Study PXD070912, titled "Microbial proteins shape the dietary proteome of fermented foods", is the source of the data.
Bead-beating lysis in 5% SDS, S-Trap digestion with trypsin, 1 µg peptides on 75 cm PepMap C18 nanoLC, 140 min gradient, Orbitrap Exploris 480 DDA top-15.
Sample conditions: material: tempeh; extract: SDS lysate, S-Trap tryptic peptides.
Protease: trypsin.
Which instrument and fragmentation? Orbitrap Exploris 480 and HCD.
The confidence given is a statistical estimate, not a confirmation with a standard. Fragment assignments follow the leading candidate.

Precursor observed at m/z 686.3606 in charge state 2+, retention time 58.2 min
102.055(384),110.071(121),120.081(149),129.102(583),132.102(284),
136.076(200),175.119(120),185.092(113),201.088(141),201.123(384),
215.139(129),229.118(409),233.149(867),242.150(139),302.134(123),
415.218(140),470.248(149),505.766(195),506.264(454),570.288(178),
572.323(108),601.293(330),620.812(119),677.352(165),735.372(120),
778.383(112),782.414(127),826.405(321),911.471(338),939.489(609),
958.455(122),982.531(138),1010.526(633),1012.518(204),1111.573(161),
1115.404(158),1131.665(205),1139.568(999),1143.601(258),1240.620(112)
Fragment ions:
- 132.102: y1 +L
- 233.149: y2 +T
- 1143.601: y11
- 229.118: b2 +VE
- 601.293: b5 +ESR
- 826.405: b8 +PGA
- 939.489: b9 +I
- 470.248: b9++
- 1010.526: b10 +A
- 505.766: b10++
- 1139.568: b11 +E
- 570.288: b11++
- 1240.620: b12 +T
- 620.812: b12++
- 215.139: y2-H2O
- 415.218: y4-H2O
- 201.123: a2
- 982.531: a10
- 1111.573: a11
- 677.352: parent-H2O++
- 201.088: int. AE
- 242.150: int. GAI
- 302.134: int. AET
- 102.055: imm E
Sequence: VEESRPGAIAETL - high, 99%
PTMs: none
Elemental formula: C58H98N16O22
Calculated monoisotopic mass: 1370.7042 Da
Error: +1.8 ppm
Share of listed intensity explained: 69%
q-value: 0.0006
Precursor neutral mass: 1370.707 Da
Cleavage: one end was not made by the enzyme
Order not shown by the fragments: V1-E2, E3-R5, P6-A8